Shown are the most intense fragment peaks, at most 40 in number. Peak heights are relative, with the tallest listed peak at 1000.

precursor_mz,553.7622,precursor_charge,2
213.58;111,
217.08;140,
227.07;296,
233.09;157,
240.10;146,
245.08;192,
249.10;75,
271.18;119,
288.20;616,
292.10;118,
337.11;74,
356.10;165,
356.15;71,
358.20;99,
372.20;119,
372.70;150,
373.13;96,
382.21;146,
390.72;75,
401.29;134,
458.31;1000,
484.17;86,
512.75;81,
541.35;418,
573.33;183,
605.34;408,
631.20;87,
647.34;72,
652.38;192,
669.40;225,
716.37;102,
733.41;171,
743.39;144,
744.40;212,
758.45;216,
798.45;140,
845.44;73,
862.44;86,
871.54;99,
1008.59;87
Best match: EDEQM(+15.99)GLLR, probability 99%
Modifications: oxidation on M5 | Chemical formula: C44H75N13O18S | Theoretical neutral mass: 1105.5074 Da | Explained intensity: 56% | Bond coverage: 6 of 8 | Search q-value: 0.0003 | Organism: Rattus norvegicus | Precursor neutral mass: 1105.510 Da | Specificity: one end was not made by the enzyme | Order taken from the database: E1-D2, L8-R9
What each peak is:
217.08 → a2
227.07 → b2-18
245.08 → b2
271.18 → y2-17
288.20 → y2
401.29 → y3
458.31 → y4
484.17 → b4-18
541.35 → y5-64
605.34 → y5
631.20 → b5-18
716.37 → y6-17
733.41 → y6
798.45 → y7-64
862.44 → y7

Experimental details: The sample was prepared from Rattus norvegicus. Digestion: trypsin. Note that the instrument was Q Exactive HF-X.